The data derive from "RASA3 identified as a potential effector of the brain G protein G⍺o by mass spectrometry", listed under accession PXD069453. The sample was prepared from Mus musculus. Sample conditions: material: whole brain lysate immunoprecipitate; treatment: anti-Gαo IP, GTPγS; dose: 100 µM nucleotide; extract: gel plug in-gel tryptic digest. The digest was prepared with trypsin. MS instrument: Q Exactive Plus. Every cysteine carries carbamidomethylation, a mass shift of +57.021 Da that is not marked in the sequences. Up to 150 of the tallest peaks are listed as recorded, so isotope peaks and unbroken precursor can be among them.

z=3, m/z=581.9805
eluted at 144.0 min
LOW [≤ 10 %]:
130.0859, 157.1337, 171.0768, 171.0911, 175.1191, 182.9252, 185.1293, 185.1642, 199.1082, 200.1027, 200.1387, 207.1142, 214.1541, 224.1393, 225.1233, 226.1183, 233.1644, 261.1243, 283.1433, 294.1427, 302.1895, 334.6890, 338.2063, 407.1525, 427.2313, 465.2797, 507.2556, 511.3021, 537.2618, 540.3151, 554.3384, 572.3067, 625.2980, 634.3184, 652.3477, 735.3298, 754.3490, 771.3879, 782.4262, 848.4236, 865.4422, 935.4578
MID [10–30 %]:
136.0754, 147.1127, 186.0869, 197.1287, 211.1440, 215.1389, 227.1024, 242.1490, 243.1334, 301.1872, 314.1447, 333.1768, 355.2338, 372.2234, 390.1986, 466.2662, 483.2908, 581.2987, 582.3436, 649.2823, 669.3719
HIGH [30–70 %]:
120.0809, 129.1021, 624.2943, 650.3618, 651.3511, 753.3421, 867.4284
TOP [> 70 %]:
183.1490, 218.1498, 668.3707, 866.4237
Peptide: QLLQANPILESFGN[+0.9840]AK
Est. probability: 0.99
Modifications: deamidation on N14
Calculated mass: 1742.9203 Da
Mass error: -0.4 ppm
Explained intensity: 76%
Bonds covered: 12 of 15
Protein: Myosin-10 (Myh10, Q61879)
Position in protein: 217-232
Species: Mus musculus
Fragment annotation: 120.0809 is F immonium; 129.1021 is y1-H2O; 130.0859 is y1-NH3; 147.1127 is y1; 183.1490 is internal PI-CO; 186.0869 is internal AN; 200.1027 is internal QA; 200.1387 is y2-H2O; 211.1440 is internal PI; 214.1541 is a2; 215.1389 is internal LE-CO; 218.1498 is y2; 224.1393 is b2-H2O; 225.1233 is b2-NH3; 242.1490 is b2; 243.1334 is internal LE; 314.1447 is internal QAN; 333.1768 is y3; 338.2063 is b3-NH3; 355.2338 is b3; 390.1986 is y4; 407.1525 is internal SFGN[+0.9840]; 427.2313 is internal LQAN; 465.2797 is b4-H2O; 466.2662 is b4-NH3; 483.2908 is b4; 537.2618 is y5; 624.2943 is y6; 625.2980 is y6 M+1; 650.3618 is b6-H2O; 651.3511 is b6-NH3; 668.3707 is b6; 669.3719 is b6 M+1; 735.3298 is y7-H2O; 753.3421 is y7; 754.3490 is y7 M+1; 848.4236 is y8-H2O; 866.4237 is y8; 867.4284 is y8 M+1